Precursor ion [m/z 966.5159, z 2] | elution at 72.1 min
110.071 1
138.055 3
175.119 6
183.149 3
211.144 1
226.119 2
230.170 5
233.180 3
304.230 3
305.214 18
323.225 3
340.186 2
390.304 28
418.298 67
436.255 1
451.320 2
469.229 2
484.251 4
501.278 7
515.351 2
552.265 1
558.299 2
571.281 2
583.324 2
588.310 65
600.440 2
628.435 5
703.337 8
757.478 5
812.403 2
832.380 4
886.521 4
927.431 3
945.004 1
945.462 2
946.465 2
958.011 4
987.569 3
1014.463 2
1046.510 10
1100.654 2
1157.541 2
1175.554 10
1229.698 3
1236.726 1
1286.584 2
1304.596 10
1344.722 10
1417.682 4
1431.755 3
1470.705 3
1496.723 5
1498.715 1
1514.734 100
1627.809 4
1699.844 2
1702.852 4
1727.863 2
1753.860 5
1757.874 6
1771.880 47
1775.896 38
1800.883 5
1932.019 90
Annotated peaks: 175.119 is y1 +R, 501.278 is y4 +PQT, 588.310 is y5 +S, 703.337 is y6 +D, 832.380 is y7 +E, 945.462 is y8 +L, 1046.510 is y9 +T, 1175.554 is y10 +E, 1304.596 is y11 +E, 1417.682 is y12 +I, 1514.734 is y13 +P, 418.298 is b1 +[TMTpro]-L, 515.351 is b2 +P, 628.435 is b3 +I, 757.478 is b4 +E, 886.521 is b5 +E, 987.569 is b6 +T, 1100.654 is b7 +L, 1229.698 is b8 +E, 1344.722 is b9 +D, 1431.755 is b10 +S, 484.251 is y4-NH3, 571.281 is y5-NH3, 1157.541 is y10-H2O, 1286.584 is y11-H2O, 1496.723 is y13-H2O, 390.304 is a1, 600.440 is a3, 958.011 is p-NH3 2+, 1932.019 is p, 183.149 is internal PI-CO, 211.144 is internal PI, 226.119 is internal PQ, 340.186 is internal PIE, 469.229 is internal PIEE, 305.214 is tag ion, 946.465 is y8 isotope
Best match: [TMTpro]-LPIEETLEDSPQTR
Match confidence: firm
PTMs: a TMTpro tag on the N-terminus
Monoisotopic mass: 1931.0172 Da
Precursor error: +0.0 ppm
Bond coverage: 11 of 13
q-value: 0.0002
Protein match: Adaptor protein, phosphotyrosine interacting with PH domain and leucine zipper 1 (Appl1, A0ABK0M7T7)
Protein positions: 7-20
Protein's organism: Rattus norvegicus
Neutral mass: 1931.017 Da
Order not fixed by the main ion series: P11-T13

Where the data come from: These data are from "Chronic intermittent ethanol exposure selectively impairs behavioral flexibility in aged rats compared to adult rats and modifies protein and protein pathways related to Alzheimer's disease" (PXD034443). Source species: Rattus norvegicus. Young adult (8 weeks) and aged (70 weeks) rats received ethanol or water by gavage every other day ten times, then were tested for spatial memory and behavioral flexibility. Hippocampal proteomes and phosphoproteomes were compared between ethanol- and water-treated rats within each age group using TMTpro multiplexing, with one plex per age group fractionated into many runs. Conditions of this sample: material: hippocampus; time: aged (70 weeks old at start); tmt mix: ethanol gavage and water gavage rats; fraction: 14. Enzymatic digestion was performed using trypsin. Acquired on Q Exactive HF.